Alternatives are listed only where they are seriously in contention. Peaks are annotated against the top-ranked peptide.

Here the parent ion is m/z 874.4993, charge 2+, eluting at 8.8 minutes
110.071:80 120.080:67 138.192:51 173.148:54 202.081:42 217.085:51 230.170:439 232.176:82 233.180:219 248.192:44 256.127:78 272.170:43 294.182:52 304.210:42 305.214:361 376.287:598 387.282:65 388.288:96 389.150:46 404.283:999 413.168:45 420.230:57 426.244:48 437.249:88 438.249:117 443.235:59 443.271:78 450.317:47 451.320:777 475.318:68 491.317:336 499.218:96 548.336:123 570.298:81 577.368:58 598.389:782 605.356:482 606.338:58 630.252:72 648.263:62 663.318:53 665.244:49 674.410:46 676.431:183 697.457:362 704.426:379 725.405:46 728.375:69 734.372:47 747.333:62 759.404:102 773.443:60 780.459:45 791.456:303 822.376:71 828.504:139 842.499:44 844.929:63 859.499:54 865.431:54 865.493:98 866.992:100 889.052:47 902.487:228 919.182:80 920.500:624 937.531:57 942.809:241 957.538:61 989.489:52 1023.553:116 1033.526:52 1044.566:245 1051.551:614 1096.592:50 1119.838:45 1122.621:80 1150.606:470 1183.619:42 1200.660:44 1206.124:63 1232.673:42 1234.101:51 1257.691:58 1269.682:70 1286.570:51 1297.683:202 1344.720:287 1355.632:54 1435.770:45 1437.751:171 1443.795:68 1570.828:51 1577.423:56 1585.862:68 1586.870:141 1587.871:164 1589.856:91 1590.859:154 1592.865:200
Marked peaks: [(404.283, "b1"), (598.389, "y2"), (451.320, "y1"), (920.500, "b7"), (1051.551, "b8"), (376.287, "a1"), (605.356, "b4"), (1150.606, "b9"), (704.426, "b5"), (697.457, "y3"), (305.214, "tag ion"), (491.317, "b2"), (791.456, "b6"), (1344.720, "y10"), (1044.566, "y6"), (902.487, "b7-H2O"), (1297.683, "b10"), (676.431, "a5"), (828.504, "y4"), (548.336, "b3"), (1023.553, "a8"), (865.493, "p-H2O^2+"), (1122.621, "a9"), (1269.682, "a10"), (120.080, "imm. F"), (957.538, "y5"), (773.443, "b6-H2O"), (1257.691, "y9"), (1033.526, "b8-H2O"), (1200.660, "y8"), (1183.619, "y8-NH3"), (202.081, "SGG internal")]
Peptide matches:
- (tmtpro)-VSGGVSEMVFK(tmtpro) - 99%
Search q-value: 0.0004; Species: Homo sapiens; Observed mass: 1746.984 Da

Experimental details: The sample was sourced from Homo sapiens. Sample details: run type: fraction series; material: spinal cord tissue; extract: high-pH reversed-phase peptide fraction; fraction: 05. Digestion enzyme: trypsin. Mass spectrometer Orbitrap Astral, fragmentation HCD.